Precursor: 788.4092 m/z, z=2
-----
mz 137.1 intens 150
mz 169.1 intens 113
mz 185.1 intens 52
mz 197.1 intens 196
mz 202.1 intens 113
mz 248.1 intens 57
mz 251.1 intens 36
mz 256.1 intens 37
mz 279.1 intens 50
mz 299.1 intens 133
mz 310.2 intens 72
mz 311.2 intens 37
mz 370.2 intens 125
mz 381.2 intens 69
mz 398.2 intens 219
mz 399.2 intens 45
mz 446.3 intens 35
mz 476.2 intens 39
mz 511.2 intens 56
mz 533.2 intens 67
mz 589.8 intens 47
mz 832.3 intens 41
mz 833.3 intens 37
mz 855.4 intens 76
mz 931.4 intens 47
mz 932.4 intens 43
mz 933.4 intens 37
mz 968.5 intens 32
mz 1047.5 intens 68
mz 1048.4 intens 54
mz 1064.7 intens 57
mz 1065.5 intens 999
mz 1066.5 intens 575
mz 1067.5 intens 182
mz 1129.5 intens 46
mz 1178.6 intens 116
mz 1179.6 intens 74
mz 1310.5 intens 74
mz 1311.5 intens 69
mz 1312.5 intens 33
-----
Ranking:
1) SNPVIPISSSNHSAR(+10.01) (very strong)
Mods: a heavy SILAC label on R15; Molecular formula: C59[13C]6H108N18[15N]4O23; Theoretical neutral mass: 1574.8040 Da; Explained intensity: 65%; Bond coverage: 7 of 14; Measured neutral mass: 1574.804 Da
Peaks accounted for: y10 (1065.5), y10 isotope (1066.5), b4 (398.2), b3 (299.1), a4 (370.2), y11 (1178.6), b2 (202.1), y8 (855.4), y11 isotope (1179.6), b4-NH3 (381.2), y10-H2O (1047.5), y10 2+ (533.2), b5 (511.2), y11 2+ (589.8), b4 isotope (399.2), y2 (256.1), y9 (968.5)

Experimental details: Sample: Homo sapiens. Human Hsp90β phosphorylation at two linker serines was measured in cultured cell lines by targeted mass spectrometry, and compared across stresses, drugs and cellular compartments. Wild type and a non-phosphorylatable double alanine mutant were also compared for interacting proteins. The data come from Orbitrap Fusion. Fragment masses are of low resolution, good to about 0.5 m/z.